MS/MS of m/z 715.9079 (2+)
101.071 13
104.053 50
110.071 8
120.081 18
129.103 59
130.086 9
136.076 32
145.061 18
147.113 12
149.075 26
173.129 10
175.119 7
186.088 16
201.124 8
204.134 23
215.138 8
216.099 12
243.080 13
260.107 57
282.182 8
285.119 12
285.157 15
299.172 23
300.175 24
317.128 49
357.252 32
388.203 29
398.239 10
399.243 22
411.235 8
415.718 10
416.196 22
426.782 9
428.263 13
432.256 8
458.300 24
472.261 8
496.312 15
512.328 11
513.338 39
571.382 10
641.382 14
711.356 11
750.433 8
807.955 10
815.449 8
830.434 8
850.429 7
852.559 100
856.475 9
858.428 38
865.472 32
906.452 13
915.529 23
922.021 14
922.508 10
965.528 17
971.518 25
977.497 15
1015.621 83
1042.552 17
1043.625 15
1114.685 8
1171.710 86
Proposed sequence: MQGVYPAIITPLK [99%]
Elemental formula: C67H111N15O17S | Precursor error: +0.7 ppm | Matched intensity: 56% | Bond coverage: 8 of 12 | Source protein: 4-hydroxy-tetrahydrodipicolinate synthase (dapA, Q6LZP8) | Precursor neutral mass: 1429.801 Da | Order not fixed by the main ion series: M1-Q2, P6-I8, P11-L12
Annotated peaks: y1 at 147.113 | y3 at 357.252 | y4 at 458.300 | y5 at 571.382 | y8 at 852.559 | y8²⁺ at 426.782 | y9 at 1015.621 | y10 at 1114.685 | y11 at 1171.710 | b2 at 260.107 | b3 at 317.128 | b4 at 416.196 | y1-H2O at 129.103 | y1-NH3 at 130.086 | y12-H2O²⁺ at 641.382 | b2-NH3 at 243.080 | a4 at 388.203 | QG internal at 186.088 | IT internal at 215.138 | PAI internal at 282.182 | QGV internal at 285.157 | PAIIT internal at 496.312 | Q immonium at 101.071 | M immonium at 104.053 | Y immonium at 136.076
Further peaks fit a co-eluting peptide: IANAHGFFIAQADM(+15.99)MPLVGK, 3+, precursor 716.36. Ions: y2 at 204.134 | b3 at 299.172 | y5 at 513.338 | b7 at 711.356 | b8 at 858.428 | b9 at 971.518 | b10 at 1042.552

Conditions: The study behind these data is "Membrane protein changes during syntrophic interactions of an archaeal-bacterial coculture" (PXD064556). The study's record names Nitratidesulfovibrio vulgaris str. Hildenborough and Methanococcus maripaludis S2. Sample conditions: treatment: monoculture; material: whole cells; medium: CCMA medium, anaerobic, 37 °C; time: stationary phase. The digestion used trypsin. The fragmentation method was HCD, and the measurements were made on Orbitrap Exploris 480.